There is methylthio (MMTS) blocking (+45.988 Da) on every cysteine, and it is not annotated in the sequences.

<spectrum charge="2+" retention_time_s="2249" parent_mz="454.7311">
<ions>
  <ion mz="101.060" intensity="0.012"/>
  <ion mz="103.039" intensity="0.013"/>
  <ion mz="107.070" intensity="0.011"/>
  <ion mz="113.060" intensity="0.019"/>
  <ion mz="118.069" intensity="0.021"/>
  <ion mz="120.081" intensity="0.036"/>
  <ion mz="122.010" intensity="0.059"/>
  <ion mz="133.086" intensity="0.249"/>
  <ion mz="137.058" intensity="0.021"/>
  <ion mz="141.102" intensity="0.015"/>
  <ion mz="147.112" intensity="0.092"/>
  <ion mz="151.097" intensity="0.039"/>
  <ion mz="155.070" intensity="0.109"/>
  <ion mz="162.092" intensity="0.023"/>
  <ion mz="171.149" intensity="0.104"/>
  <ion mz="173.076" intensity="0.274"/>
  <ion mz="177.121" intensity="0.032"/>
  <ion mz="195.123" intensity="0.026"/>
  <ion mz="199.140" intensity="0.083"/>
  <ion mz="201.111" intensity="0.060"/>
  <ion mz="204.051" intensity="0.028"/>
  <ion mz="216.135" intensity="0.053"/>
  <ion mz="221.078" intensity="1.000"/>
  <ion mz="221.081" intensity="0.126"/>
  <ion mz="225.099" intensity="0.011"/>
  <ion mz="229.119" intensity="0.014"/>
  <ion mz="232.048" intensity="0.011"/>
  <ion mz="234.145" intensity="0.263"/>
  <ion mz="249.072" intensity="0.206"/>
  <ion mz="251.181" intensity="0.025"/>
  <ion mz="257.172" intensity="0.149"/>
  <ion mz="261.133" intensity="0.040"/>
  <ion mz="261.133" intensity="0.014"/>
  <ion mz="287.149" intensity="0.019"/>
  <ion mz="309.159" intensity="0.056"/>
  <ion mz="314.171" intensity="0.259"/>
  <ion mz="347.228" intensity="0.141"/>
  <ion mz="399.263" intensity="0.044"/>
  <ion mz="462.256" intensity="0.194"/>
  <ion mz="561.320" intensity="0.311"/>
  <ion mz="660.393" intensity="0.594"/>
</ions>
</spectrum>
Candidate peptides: {"CVVVDISK": 0.99}
Elemental formula: C38H69N9O12S2; Theoretical neutral mass: 907.4507 Da; Error: -3.4 ppm; Explained intensity: 66%; Backbone bonds with an ion: 6 of 7; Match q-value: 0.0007; Measured neutral mass: 907.448 Da; Specificity: one end was not made by the enzyme; Residues the ladder does not order: C1-V2
Annotated peaks:
mz,ion
147.112,y1
234.145,y2
347.228,y3
462.256,y4
561.320,y5
660.393,y6
249.072,b2
216.135,y2-18
122.010,a1
221.078,a2
229.119,DI internal
314.171,VVD internal

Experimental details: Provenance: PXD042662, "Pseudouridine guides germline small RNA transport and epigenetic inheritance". Species of origin: Arabidopsis thaliana. Experimental condition: extract: anti-GFP immunoprecipitation. Protein cleavage by trypsin. Instrument | Orbitrap Exploris 480.